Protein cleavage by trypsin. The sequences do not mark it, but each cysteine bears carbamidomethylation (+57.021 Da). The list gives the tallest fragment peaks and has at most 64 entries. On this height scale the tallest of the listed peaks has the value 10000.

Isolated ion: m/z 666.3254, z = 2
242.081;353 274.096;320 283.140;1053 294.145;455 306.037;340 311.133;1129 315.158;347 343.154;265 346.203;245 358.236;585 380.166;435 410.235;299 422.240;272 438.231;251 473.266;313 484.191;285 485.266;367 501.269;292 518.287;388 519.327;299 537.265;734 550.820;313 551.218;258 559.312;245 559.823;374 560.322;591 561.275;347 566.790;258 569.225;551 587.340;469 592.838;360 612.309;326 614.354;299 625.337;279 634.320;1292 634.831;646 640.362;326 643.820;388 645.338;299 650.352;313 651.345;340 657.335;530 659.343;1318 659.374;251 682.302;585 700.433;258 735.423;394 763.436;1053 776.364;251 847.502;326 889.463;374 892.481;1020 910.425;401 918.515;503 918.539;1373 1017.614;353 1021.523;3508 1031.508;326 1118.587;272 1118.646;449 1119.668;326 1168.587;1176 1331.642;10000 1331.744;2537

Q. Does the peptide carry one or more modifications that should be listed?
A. Yes. Modification list: deamidation on Q4 and oxidation on M9.

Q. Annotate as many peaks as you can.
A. 283.140 (a_2) | 294.145 (y_2) | 422.240 (y_3) | 438.231 (y_7-NH3^2) | 537.265 (y_4) | 551.218 (b_4-H2O) | 569.225 (b_4) | 650.352 (y_5) | 657.335 (precursor-H2O^2) | 682.302 (b_5) | 763.436 (y_6) | 892.481 (y_7) | 910.425 (b_7) | 1021.523 (y_8) | 1168.587 (y_9)

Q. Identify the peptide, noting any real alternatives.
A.
1. YFEQ[Deamidated]LIDKM[Oxidation]K - 0.99

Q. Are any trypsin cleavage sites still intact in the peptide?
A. 1, after K8.

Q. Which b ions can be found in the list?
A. b4, b5 and b7.